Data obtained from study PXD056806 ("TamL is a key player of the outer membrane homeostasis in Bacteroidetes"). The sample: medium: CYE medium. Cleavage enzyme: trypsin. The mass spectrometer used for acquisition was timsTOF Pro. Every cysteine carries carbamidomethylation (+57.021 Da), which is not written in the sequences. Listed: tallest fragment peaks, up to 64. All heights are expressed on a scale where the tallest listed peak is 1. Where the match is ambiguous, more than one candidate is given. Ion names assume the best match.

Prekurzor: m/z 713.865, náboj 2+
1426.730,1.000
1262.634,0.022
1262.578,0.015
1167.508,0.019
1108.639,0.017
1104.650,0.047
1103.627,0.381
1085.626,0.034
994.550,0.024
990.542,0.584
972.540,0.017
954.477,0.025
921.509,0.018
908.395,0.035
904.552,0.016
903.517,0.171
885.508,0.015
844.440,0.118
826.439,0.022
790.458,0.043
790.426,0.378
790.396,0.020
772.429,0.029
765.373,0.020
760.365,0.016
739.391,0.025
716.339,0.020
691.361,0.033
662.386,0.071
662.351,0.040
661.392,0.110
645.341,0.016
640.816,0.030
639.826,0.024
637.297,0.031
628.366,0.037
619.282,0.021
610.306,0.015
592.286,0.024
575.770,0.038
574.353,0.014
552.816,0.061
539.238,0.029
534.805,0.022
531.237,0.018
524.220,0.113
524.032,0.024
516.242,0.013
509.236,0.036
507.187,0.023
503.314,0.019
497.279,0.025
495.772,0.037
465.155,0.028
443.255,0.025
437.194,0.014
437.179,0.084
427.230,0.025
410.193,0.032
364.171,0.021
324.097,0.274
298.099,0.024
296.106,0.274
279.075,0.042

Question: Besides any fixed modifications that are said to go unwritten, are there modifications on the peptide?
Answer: None.

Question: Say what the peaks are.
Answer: 296.11 -> a2 | 324.10 -> b2 | 437.18 -> b3 | 443.26 -> y8-18^2 | 495.77 -> y9^2 | 503.31 -> y4 | 524.22 -> b4 | 574.35 -> y5 | 619.28 -> b5-18 | 637.30 -> b5 | 640.82 -> b11^2 | 661.39 -> y6 | 772.43 -> y7-18 | 790.43 -> y7 | 885.51 -> y8-18 | 903.52 -> y8 | 972.54 -> y9-18 | 990.54 -> y9 | 1085.63 -> y10-18 | 1103.63 -> y10 | 1167.51 -> b10 | 1262.63 -> b11-18

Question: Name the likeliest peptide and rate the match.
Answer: CYISLESADKLK (confidence 99%)

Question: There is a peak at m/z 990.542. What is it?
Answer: It is y9 at m/z 990.542: the last 9 residues (SLESADKLK), charge 1+.

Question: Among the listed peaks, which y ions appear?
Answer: y4, y5, y6, y7, y8, y9 and y10.